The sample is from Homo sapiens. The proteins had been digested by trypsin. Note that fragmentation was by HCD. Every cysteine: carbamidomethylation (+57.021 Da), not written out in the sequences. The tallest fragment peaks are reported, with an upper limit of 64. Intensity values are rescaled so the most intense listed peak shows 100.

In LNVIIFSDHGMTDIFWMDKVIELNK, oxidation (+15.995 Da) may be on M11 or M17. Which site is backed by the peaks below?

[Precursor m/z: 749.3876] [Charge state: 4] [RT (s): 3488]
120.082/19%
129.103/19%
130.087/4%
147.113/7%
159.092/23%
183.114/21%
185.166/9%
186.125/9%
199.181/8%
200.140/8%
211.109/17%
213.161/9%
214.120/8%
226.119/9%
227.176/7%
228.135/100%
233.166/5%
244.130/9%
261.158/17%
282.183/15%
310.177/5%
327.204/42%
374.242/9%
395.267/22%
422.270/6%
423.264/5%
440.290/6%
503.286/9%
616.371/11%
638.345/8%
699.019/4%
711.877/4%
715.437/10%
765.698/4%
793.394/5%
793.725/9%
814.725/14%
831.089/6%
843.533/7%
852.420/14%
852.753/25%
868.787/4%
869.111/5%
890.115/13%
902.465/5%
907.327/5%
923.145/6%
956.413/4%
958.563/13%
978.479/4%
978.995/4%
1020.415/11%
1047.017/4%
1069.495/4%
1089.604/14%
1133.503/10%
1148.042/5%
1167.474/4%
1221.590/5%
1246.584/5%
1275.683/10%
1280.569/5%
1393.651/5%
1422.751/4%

Judged by y10++ at 638.345, y9 at 1089.604 and y10 at 1275.683, the fit is to M11 and not to M17. The peptide is LNVIIFSDHGM(ox)TDIFWMDKVIELNK; the site is M11.

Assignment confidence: 0.99
Peaks accounted for: [(147.113, "y1"), (261.158, "y2"), (374.242, "y3"), (503.286, "y4"), (616.371, "y5"), (715.437, "y6"), (843.533, "y7"), (422.270, "y7++"), (958.563, "y8"), (1089.604, "y9"), (1275.683, "y10"), (638.345, "y10++"), (1422.751, "y11"), (711.877, "y11++"), (978.479, "y16++"), (1047.017, "y17++"), (1148.042, "y19++"), (765.698, "y19+++"), (1221.590, "y20++"), (814.725, "y20+++"), (852.420, "y21+++"), (890.115, "y22+++"), (923.145, "y23+++"), (228.135, "b2"), (327.204, "b3"), (440.290, "b4"), (793.725, "b20+++"), (129.103, "y1-H2O"), (130.087, "y1-NH3"), (244.130, "y2-NH3"), (211.109, "b2-NH3"), (310.177, "b3-NH3"), (423.264, "b4-NH3"), (200.140, "a2"), (185.166, "VI-CO internal"), (186.125, "NV-CO internal"), (199.181, "II-CO internal"), (213.161, "VI internal"), (214.120, "NV internal"), (227.176, "II internal"), (120.082, "Imm-F"), (159.092, "Imm-W"), (852.753, "y21+++ M+1")]